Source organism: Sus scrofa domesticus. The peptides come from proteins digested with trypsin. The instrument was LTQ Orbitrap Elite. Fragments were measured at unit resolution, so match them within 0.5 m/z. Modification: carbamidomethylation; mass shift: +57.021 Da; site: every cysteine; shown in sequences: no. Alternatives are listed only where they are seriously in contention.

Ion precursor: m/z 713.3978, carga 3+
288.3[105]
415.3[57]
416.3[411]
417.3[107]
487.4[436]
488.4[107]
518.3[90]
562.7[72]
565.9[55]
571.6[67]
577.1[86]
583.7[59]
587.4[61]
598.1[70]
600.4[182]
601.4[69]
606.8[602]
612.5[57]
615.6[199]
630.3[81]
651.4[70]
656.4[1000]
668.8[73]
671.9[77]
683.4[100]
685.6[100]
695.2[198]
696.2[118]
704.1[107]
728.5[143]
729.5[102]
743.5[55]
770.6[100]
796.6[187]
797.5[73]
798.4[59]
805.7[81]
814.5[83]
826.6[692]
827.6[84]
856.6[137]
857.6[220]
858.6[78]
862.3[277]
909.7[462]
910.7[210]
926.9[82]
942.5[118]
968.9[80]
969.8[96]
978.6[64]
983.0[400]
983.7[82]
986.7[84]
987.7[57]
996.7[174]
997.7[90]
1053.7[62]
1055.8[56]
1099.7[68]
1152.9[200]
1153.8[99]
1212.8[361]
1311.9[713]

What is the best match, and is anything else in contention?
LAQIQELISGVEEQLAQLR (99%)

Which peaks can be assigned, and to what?
288.3: y2
416.3: y3
417.3: y3 isotope
487.4: y4
488.4: y4 isotope
577.1: b11²⁺
600.4: y5
601.4: y5 isotope
615.6: y11²⁺
671.9: y12²⁺
683.4: b6
728.5: y6
796.6: b7
797.5: b7 isotope
826.6: b15²⁺
857.6: y7
858.6: y7 isotope
862.3: b16²⁺
909.7: b8
910.7: b8 isotope
978.6: b9-H2O
983.0: b18²⁺
986.7: y8
987.7: y8 isotope
996.7: b9
997.7: b9 isotope
1053.7: b10
1152.9: b11
1153.8: b11 isotope
1212.8: y11-NH3

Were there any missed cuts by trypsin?
No missed cleavages.

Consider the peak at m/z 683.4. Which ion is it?
Identity of m/z 683.4: b6 - the first 6 residues (LAQIQE), charge 1+.